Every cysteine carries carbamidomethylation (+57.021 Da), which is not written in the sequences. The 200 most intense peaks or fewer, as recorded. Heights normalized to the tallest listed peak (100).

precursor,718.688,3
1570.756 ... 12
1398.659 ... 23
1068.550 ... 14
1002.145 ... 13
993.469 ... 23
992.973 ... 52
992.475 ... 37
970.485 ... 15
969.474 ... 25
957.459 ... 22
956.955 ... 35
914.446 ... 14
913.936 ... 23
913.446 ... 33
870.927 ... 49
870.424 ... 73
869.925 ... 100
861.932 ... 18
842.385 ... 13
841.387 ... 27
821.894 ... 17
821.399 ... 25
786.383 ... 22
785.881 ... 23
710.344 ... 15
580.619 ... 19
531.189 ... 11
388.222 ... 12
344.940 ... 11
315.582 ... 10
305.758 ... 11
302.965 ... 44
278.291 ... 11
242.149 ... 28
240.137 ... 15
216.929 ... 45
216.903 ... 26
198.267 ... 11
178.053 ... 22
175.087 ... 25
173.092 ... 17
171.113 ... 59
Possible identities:
* AVASSPAATNSEVKMTSFAER (99%)
Mods: none | Molecular formula: C90H148N26O33S | Explained intensity: 69% | Backbone bonds with an ion: 11 of 20 | Protein match: Calmodulin-regulated spectrin-associated protein 3 (CAMSAP3, Q9P1Y5) | Protein positions: 550-570 | Organism: Homo sapiens | Precursor neutral mass: 2153.042 Da
Ions assigned: 171.113 [b2], 173.092 [internal AT], 242.149 [b3], 710.344 [y6], 785.881 [y14^2], 786.383 [y14^2 M+1], 821.399 [y15^2], 821.894 [y15^2 M+1], 841.387 [y7], 842.385 [y7 M+1], 869.925 [y16^2], 870.424 [y16^2 M+1], 870.927 [y16^2 M+2], 913.446 [y17^2], 956.955 [y18^2], 957.459 [y18^2 M+1], 969.474 [y8], 970.485 [y8 M+1], 992.475 [y19^2], 992.973 [y19^2 M+1], 993.469 [y19^2 M+2], 1068.550 [y9], 1398.659 [y12], 1570.756 [y14]

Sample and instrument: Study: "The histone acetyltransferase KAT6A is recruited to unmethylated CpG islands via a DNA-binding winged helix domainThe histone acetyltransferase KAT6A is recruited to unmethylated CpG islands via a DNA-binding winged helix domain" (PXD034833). The sample was obtained from Homo sapiens. Sample details: strain: HEK293; material: cells; extract: FLAG immunoprecipitation. Protein cleavage by trypsin. Peptides were fragmented with HCD and the spectra were recorded on Q Exactive HF.